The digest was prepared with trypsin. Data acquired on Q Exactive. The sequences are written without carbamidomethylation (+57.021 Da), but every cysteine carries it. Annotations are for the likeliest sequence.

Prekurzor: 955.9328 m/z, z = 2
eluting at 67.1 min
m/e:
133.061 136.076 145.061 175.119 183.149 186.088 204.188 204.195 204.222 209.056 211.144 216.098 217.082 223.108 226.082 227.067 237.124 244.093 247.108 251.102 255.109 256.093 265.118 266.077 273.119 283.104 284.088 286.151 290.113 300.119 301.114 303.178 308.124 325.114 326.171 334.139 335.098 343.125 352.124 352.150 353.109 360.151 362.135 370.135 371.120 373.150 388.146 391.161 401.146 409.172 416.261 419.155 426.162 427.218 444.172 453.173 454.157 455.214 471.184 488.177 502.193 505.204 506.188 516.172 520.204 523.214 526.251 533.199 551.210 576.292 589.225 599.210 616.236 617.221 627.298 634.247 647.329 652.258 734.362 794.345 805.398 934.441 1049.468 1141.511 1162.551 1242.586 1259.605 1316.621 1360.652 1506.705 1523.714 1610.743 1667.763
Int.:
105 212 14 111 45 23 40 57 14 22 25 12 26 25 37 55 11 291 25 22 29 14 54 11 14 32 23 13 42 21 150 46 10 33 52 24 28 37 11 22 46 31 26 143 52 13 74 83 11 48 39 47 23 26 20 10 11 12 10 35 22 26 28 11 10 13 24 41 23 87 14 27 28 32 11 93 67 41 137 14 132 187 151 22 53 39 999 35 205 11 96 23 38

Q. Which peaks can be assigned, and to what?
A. y11 (1259.61), b2 (244.09), immonium Y (136.08), y12 (1360.65), y8 (934.44), y9 (1049.47), b3 (301.11), b4-H2O (370.14), y6 (734.36), y7 (805.40), y1 (175.12), y13 (1523.71), b6-H2O (634.25), y4 (576.29), b4 (388.15), y5 (647.33), b2-NH3 (227.07), int YT (265.12), y10 (1162.55), int PLD (326.17), b4-NH3 (371.12), int GSYT (409.17), y2 (303.18), int PL-CO (183.15), int GSY-H2O (290.11), b5-H2O (533.20), b6 (652.26), y11-NH3 (1242.59), y3 (416.26), y15 (1667.76), b2-H2O (226.08), b3-H2O (283.10), a4 (360.15), int TPLD (427.22), int PL (211.14), int SY-CO (223.11), int YT-H2O (247.11), int PLDEA (526.25), int SYT-H2O (334.14), int QG (186.09), y14 (1610.74), b3-NH3 (284.09), b5 (551.21), int SY (251.10), int SYT (352.15), int GS (145.06), a3 (273.12), a5 (523.21), y2-NH3 (286.15), a2 (216.10), int PLDE (455.21), int YT-CO (237.12), int GSY (308.12)

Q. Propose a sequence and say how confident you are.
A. DQGSYTPLDEASACLQR
Conf.: 99%

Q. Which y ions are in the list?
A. y1, y2, y3, y4, y5, y6, y7, y8, y9, y10, y11, y12, y13, y14 and y15.